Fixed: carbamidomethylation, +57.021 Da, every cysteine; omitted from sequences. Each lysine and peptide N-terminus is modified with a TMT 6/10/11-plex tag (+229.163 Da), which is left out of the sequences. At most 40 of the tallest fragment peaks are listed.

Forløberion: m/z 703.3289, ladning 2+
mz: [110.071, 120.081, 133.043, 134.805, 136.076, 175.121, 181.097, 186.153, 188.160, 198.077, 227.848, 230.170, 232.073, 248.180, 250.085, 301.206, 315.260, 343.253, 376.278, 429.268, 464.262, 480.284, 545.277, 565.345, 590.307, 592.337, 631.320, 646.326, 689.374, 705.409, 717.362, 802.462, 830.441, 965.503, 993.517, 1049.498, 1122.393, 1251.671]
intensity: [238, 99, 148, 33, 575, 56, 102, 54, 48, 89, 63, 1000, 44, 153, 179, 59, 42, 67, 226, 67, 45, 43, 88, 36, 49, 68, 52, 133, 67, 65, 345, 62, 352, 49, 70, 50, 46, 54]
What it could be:
- AEDTAIYYCA | 50%
- AEDTALYYCA | 50%
Observed mass: 1404.643 Da
Peak labels (best match): intact tag at 230.17, immonium Y at 136.08, b6 at 830.44, b5 at 717.36, y2 at 250.09, immonium C(cam) at 133.04, b4 at 646.33, b3 at 545.28, b7 at 993.52, b1 at 301.21, y2-H2O at 232.07

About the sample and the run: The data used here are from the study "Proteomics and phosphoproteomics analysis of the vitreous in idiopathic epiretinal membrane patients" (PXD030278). The sample was sourced from Homo sapiens. Conditions of this sample: material: vitreous humor. The protein sample was treated with trypsin for digestion. Acquisition: HCD on Orbitrap Exploris 480.